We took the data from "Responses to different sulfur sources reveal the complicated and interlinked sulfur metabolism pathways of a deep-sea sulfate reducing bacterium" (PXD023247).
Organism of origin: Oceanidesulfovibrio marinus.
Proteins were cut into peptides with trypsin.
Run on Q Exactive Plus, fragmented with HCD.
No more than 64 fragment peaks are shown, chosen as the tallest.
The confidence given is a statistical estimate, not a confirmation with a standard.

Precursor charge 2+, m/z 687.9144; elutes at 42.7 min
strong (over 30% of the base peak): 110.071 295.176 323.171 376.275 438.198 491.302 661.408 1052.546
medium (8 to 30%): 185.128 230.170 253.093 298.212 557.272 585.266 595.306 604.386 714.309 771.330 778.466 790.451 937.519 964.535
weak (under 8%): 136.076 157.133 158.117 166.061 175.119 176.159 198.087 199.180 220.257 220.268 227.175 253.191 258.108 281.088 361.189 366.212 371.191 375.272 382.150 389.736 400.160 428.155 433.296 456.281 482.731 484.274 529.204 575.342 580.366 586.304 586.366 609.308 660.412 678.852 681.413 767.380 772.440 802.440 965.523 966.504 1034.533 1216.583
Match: ALLIGEPTFGK[TMT6plex] (0.99)
Mods: a TMT 6/10/11-plex tag on K11
Calculated monoisotopic mass: 1373.8121 Da
Error: +1.5 ppm
Intensity explained: 18%
Cleavages seen: 8 of 10
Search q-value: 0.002
Measured neutral mass: 1373.814 Da
Labelled peaks:
157.133  a2
185.128  b2
230.170  cleaved tag
298.212  b3
376.275  y1
389.736  y5²⁺
433.296  y2
580.366  y3
681.413  y4
778.466  y5
964.535  y7